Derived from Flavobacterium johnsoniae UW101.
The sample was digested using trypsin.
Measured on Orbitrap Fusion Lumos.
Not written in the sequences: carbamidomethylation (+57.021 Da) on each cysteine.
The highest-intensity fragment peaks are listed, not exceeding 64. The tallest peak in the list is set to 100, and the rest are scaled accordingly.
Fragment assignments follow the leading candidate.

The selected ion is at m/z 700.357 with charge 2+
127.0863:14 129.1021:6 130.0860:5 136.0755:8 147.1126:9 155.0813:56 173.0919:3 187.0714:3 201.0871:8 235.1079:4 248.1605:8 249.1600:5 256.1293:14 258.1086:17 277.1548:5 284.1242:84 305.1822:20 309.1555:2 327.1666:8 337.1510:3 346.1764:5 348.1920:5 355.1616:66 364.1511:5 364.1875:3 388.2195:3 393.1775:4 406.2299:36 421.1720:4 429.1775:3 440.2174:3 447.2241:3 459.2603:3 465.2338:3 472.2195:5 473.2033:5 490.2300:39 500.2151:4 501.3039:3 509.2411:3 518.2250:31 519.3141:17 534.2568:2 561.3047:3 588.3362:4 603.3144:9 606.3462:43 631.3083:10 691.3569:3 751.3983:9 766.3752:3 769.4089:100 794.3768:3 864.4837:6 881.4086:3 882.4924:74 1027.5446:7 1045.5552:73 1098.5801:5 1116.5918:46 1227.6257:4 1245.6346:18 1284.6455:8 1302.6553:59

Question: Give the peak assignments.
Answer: 147.1126 -> y1 +K, 248.1605 -> y2 +T, 305.1822 -> y3 +G, 406.2299 -> y4 +T, 519.3141 -> y5 +L, 606.3462 -> y6 +S, 769.4089 -> y7 +Y, 882.4924 -> y8 +I, 1045.5552 -> y9 +Y, 1116.5918 -> y10 +A, 1245.6346 -> y11 +E, 1302.6553 -> y12 +G, 155.0813 -> b2 +PG, 284.1242 -> b3 +E, 355.1616 -> b4 +A, 518.2250 -> b5 +Y, 631.3083 -> b6 +I, 794.3768 -> b7 +Y, 881.4086 -> b8 +S, 129.1021 -> y1-H2O, 130.0860 -> y1-NH3, 388.2195 -> y4-H2O, 501.3039 -> y5-H2O, 588.3362 -> y6-H2O, 751.3983 -> y7-H2O, 864.4837 -> y8-H2O, 1027.5446 -> y9-H2O, 1098.5801 -> y10-H2O, 1227.6257 -> y11-H2O, 1284.6455 -> y12-H2O, 337.1510 -> b4-H2O, 500.2151 -> b5-H2O, 127.0863 -> a2, 256.1293 -> a3, 327.1666 -> a4, 490.2300 -> a5, 603.3144 -> a6, 766.3752 -> a7, 691.3569 -> parent-H2O^2+, 173.0919 -> int(EA-CO), 187.0714 -> int(GE), 201.0871 -> int(EA), 235.1079 -> int(AY), 249.1600 -> int(YI-CO), 258.1086 -> int(GEA), 277.1548 -> int(YI), 346.1764 -> int(IYS-H2O), 348.1920 -> int(AYI), 364.1511 -> int(EAY), 364.1875 -> int(IYS), 421.1720 -> int(GEAY), 440.2174 -> int(YIY), 465.2338 -> int(YSLT), 136.0755 -> Imm-Y

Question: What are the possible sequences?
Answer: PGEAYIYSLTGTK - 0.99

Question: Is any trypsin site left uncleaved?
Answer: Missed cleavages: none.

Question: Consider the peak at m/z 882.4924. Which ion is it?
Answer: m/z 882.4924 = y8; the last 8 residues (IYSLTGTK), charge 1+.

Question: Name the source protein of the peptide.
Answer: Hypothetical lipoprotein (Fjoh_0092, A5FNU6), residues 326 to 338.